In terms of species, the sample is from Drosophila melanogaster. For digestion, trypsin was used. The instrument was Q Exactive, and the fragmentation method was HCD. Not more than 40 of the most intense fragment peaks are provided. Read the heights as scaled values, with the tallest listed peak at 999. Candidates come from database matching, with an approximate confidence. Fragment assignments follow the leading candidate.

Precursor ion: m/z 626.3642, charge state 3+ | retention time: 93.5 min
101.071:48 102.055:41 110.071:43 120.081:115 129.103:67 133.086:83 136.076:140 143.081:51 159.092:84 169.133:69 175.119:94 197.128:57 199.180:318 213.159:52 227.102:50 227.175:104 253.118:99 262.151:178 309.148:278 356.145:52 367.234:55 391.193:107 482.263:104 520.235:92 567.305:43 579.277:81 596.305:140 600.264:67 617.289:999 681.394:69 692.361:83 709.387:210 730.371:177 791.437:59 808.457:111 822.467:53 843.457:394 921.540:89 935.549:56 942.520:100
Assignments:
175.12: y1
262.15: y2
391.19: y3
520.24: y4
617.29: y5
309.15: y5 2+
730.37: y6
843.46: y7
942.52: y8
227.18: b2
822.47: b8
935.55: b9
600.26: y5-NH3
199.18: a2
169.13: internal-PV-CO
197.13: internal-PV
213.16: internal-LV
227.10: internal-PE
356.15: internal-PEE
367.23: internal-LPVG
482.26: internal-PVGLD
596.31: internal-PVGLDN
102.06: Imm-E
Potential peptides:
1. LLPVGLDNLVLIPEESR, probability 99%
Modifications: none; Formula: C85H145N21O26; Calculated monoisotopic mass: 1876.0670 Da; Precursor mass error: +2.0 ppm; Bonds covered: 10 of 16; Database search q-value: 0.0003; Protein's organism: Drosophila melanogaster; Residues whose order the peaks leave open: P3-N8